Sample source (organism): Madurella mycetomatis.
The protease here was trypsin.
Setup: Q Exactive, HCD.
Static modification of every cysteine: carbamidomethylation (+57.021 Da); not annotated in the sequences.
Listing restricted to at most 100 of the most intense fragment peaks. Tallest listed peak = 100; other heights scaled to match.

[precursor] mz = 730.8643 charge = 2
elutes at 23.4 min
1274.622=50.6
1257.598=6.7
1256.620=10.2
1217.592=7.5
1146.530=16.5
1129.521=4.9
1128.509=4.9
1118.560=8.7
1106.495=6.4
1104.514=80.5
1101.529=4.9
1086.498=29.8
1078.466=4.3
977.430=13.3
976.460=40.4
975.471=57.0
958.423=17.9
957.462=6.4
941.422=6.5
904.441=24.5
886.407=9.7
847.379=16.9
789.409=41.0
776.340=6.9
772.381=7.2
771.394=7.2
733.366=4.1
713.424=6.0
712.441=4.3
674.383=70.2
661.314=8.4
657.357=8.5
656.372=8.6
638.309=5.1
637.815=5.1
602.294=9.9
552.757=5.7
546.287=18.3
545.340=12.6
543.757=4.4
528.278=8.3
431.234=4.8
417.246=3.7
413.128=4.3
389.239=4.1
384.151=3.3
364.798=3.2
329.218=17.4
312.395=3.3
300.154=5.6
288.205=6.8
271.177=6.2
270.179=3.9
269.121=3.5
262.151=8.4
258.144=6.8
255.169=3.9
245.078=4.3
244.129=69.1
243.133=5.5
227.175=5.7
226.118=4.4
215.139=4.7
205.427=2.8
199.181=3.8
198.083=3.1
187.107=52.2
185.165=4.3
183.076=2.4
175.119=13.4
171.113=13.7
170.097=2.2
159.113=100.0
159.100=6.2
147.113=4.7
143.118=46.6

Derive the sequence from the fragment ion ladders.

Precursor m/z = 730.8643, charge = 2+, neutral mass = 1459.714 Da.

Starting from water plus a proton (19.018), the y series reads from the C-terminus:
y1 147.113: +128.095 = K
y3 389.239: +242.126 = a gap (could be E + L/I, or K + N, in either order)
y4 545.340: +156.101 = R
y5 674.383: +129.043 = E
y6 789.409: +115.026 = D
y7 904.441: +115.032 = D
y8 975.471: +71.030 = A
y9 1104.514: +129.043 = E
y10 1217.592: +113.078 = L/I
y11 1274.622: +57.030 = G
Interval from the last y ion to the full peptide (MH+): 186.10 = a gap (could be S + V, in either order)

b ions read from the N-terminal end; the starting point is a proton (1.007):
b2 187.107: +186.100 = a gap (could be S + V, in either order)
b3 244.129: +57.022 = G

These steps get as far as <186.100>GLEADDER<242.126>K, leaving the gaps open. L = Leu or Ile.

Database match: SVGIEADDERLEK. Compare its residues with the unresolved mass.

The gap of 186.100 is SV, calculated 186.100.
The gap of 242.126 is LE, calculated 242.127.
Whole peptide: calculated 1459.715 Da, measured 1459.714.

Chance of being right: 99%
Annotated peaks:
* 143.118 = internal-GI-CO
* 147.113 = y1
* 159.113 = a2
* 171.113 = internal-GI
* 187.107 = b2
* 215.139 = internal-IE-CO
* 226.118 = b3-H2O
* 243.133 = internal-IE
* 244.129 = b3
* 245.078 = internal-DE
* 258.144 = y2-H2O
* 270.179 = internal-VGI
* 300.154 = internal-GIE
* 389.239 = y3
* 528.278 = internal-ERLE
* 543.757 = y9-H2O^2+
* 545.340 = y4
* 552.757 = y9^2+
* 637.815 = y11^2+
* 656.372 = y5-H2O
* 657.357 = y5-NH3
* 674.383 = y5
* 771.394 = y6-H2O
* 772.381 = y6-NH3
* 789.409 = y6
* 904.441 = y7
* 957.462 = y8-H2O
* 975.471 = y8
* 1086.498 = y9-H2O
* 1104.514 = y9
* 1217.592 = y10
* 1256.620 = y11-H2O
* 1257.598 = y11-NH3
* 1274.622 = y11